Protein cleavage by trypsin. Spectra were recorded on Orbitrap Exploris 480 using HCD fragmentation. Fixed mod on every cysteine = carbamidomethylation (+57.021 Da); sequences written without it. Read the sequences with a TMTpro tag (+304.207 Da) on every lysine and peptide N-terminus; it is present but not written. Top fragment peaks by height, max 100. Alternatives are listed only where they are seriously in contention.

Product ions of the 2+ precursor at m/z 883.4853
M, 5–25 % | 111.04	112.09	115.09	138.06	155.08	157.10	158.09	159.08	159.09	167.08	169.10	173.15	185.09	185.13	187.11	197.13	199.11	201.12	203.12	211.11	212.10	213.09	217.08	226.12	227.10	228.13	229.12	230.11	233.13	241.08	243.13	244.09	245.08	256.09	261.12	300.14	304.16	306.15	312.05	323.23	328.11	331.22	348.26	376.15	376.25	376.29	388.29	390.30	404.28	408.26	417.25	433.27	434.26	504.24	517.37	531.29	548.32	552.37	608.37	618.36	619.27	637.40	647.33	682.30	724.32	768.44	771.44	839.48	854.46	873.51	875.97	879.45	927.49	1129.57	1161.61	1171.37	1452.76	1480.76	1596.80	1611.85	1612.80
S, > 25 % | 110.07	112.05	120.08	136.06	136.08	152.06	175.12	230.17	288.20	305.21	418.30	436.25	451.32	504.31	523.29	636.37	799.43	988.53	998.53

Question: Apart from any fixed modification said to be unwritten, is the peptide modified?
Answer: Negative.

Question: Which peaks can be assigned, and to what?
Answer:
mz,ion
451.32,y1 +K
637.40,y2 +W
768.44,y3 +M
839.48,y4 +A
436.25,b1 +M
523.29,b2 +S
636.37,b3 +I
799.43,b4 +Y
927.49,b5 +Q
998.53,b6 +A
1129.57,b7 +M
618.36,b3-18
408.26,a1
608.37,a3
771.44,a4
136.08,imm. Y
159.09,imm. W
305.21,tag ion

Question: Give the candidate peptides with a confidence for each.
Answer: MSIYQAMWK - 0.99

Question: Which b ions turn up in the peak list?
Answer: b1, b2, b3, b4, b5, b6 and b7.

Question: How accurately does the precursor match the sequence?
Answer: The m/z should be 883.4849 in theory, so the error is +0.5 ppm.

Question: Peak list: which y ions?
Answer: y1, y2, y3 and y4.

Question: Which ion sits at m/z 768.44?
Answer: m/z 768.44 is y3: the last 3 residues (MWK), charge 1+.